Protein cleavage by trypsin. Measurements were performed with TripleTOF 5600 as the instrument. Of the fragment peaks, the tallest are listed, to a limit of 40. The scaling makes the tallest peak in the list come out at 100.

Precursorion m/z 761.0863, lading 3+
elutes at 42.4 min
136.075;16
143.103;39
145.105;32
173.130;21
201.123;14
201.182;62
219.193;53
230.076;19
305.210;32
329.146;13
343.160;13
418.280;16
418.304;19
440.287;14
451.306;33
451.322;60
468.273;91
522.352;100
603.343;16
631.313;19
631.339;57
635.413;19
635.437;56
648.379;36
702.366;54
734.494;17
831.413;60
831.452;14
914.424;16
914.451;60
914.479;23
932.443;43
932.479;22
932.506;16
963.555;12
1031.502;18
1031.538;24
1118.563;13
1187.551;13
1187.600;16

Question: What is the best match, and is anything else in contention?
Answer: (itraq8)-YYAETVSSLNDVLAK(itraq8)
Assignment confidence: confident, 99%

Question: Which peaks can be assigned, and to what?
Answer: 136.075 [immonium Y] | 173.130 [internal TV-CO] | 201.123 [internal TV] | 230.076 [internal ND] | 305.210 [whole tag] | 329.146 [internal NDV] | 343.160 [internal LND] | 440.287 [a1] | 451.322 [y1] | 468.273 [b1] | 522.352 [y2] | 603.343 [a2] | 631.339 [b2] | 635.437 [y3] | 702.366 [b3] | 734.494 [y4] | 831.413 [b4] | 914.451 [b5-H2O] | 932.479 [b5] | 1031.538 [b6] | 1118.563 [b7] | 1187.600 [b8-H2O]

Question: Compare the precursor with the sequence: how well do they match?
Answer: Calculated m/z: 761.0894; error: -4.0 ppm.

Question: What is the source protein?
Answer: 16 kDa subunit of oxygen evolving system of photosystem II (Ahy_A02g009518, A0A445EH87), residues 220 to 234 (not unique: other genes encoding it, 1).